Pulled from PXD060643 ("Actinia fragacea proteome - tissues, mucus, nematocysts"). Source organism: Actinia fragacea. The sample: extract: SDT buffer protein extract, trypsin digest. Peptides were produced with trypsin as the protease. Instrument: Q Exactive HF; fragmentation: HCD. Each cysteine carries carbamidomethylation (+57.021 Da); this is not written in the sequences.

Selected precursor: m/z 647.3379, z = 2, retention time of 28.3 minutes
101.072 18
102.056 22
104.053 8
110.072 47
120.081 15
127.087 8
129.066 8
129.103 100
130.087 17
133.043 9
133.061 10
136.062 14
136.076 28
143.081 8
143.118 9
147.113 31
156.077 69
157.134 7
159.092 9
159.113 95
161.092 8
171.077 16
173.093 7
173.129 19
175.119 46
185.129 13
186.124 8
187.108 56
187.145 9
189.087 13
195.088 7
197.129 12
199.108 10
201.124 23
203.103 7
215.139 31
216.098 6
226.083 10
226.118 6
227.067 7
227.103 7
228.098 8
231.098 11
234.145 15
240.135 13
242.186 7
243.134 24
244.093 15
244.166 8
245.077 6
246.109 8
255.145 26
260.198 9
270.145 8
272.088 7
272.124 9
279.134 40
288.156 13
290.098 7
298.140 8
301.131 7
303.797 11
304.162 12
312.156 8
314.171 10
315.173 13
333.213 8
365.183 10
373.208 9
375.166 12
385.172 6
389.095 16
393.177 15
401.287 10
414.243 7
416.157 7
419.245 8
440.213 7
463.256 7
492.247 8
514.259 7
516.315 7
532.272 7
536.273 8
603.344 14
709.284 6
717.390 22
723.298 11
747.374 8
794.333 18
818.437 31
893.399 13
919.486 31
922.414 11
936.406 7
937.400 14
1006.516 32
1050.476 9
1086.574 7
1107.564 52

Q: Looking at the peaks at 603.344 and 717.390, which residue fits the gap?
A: Gap: 114.046 | Match: asparagine (N) | Residue mass: 114.043

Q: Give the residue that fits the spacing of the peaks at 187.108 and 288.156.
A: The difference is 101.048, which corresponds to threonine (T), residue mass 101.048.

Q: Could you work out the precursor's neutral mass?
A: Take the m/z, subtract 1.00728, multiply what remains by 2, and you get 1292.661 Da.

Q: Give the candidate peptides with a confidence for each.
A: {"SVTSTTNSDLLR": "99%"}

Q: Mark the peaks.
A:
175.12	y(1) +R
401.29	y(3) +LL
516.32	y(4) +D
603.34	y(5) +S
717.39	y(6) +N
818.44	y(7) +T
919.49	y(8) +T
1006.52	y(9) +S
1107.56	y(10) +T
187.11	b(2) +SV
288.16	b(3) +T
270.15	b(3)-18
159.11	a(2)

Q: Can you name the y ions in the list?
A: y1, y3, y4, y5, y6, y7, y8, y9 and y10.

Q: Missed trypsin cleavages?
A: There are none.

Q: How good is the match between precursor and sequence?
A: By calculation the m/z is 647.3359, which means an error of +3.1 ppm.